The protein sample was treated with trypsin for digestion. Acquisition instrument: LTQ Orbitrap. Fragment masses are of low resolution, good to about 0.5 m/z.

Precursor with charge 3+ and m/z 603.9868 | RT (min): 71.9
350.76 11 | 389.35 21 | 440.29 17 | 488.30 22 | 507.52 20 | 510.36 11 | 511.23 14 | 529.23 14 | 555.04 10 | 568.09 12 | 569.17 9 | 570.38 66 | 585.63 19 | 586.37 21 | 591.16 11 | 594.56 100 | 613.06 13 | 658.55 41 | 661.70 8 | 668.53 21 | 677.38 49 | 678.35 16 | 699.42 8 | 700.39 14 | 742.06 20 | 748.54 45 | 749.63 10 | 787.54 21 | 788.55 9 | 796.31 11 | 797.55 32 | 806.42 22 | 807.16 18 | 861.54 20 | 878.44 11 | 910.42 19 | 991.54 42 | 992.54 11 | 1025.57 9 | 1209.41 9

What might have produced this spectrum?
TPEEEPLNLEGLVAHR[Label:13C(6)] (confidence 0.99)

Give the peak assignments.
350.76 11 n/a | 389.35 21 y3 | 440.29 17 n/a | 488.30 22 y4 | 507.52 20 n/a | 510.36 11 n/a | 511.23 14 n/a | 529.23 14 n/a | 555.04 10 n/a | 568.09 12 n/a | 569.17 9 n/a | 570.38 66 y15(3+) | 585.63 19 n/a | 586.37 21 b5 | 591.16 11 n/a | 594.56 100 n/a | 613.06 13 y11(2+) | 658.55 41 y6 | 661.70 8 b12(2+) | 668.53 21 y12-H2O(2+) | 677.38 49 y12(2+) | 678.35 16 n/a | 699.42 8 n/a | 700.39 14 n/a | 742.06 20 y13(2+) | 748.54 45 n/a | 749.63 10 n/a | 787.54 21 y7 | 788.55 9 y7 iso1 | 796.31 11 b7 | 797.55 32 y14-H2O(2+) | 806.42 22 y14(2+) or b15-H2O(2+) | 807.16 18 n/a | 861.54 20 n/a | 878.44 11 n/a | 910.42 19 b8 | 991.54 42 n/a | 992.54 11 n/a | 1025.57 9 n/a | 1209.41 9 n/a

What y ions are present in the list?
y3, y4, y6, y7, y11, y12, y13 and y15.

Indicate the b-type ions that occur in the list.
b5, b7, b8 and b12.

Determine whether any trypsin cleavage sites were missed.
No, none.